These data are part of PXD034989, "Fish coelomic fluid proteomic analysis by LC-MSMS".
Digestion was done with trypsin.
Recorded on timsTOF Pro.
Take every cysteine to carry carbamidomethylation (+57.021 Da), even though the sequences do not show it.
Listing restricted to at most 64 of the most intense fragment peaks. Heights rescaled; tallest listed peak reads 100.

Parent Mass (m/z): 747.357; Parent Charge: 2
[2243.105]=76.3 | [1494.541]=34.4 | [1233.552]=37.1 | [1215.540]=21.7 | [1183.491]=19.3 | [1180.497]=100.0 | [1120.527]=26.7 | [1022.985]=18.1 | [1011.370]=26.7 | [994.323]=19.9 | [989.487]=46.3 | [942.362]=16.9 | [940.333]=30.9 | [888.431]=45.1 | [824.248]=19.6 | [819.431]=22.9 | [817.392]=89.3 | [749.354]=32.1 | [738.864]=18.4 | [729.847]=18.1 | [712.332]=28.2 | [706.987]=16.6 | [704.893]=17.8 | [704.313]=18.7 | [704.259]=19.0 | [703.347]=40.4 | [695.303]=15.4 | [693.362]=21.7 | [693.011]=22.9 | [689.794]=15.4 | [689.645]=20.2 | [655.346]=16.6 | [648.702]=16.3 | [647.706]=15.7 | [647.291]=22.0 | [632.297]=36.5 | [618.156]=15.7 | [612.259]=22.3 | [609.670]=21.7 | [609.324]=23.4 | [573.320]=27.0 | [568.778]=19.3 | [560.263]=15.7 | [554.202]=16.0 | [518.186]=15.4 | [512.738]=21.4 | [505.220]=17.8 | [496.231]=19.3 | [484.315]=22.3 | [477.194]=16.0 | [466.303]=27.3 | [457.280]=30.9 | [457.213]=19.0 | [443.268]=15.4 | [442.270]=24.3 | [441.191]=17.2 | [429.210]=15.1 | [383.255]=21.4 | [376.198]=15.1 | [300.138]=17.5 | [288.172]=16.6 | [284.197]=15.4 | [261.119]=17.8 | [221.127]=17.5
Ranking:
  FLDETANMTPAQR 90%
Chemical formula: C63H100N18O22S; Theoretical neutral mass: 1492.6980 Da; Explained intensity: 19%; Cleavages seen: 5 of 12; Observed mass: 1492.699 Da; Residues whose order the peaks leave open: F1-L2, D3-E4, M8-R13
Peaks accounted for:
b4 505.220
y6 703.347
y7 817.392
y8 888.431
y9 989.487
y11-H2O 1215.540
y11 1233.552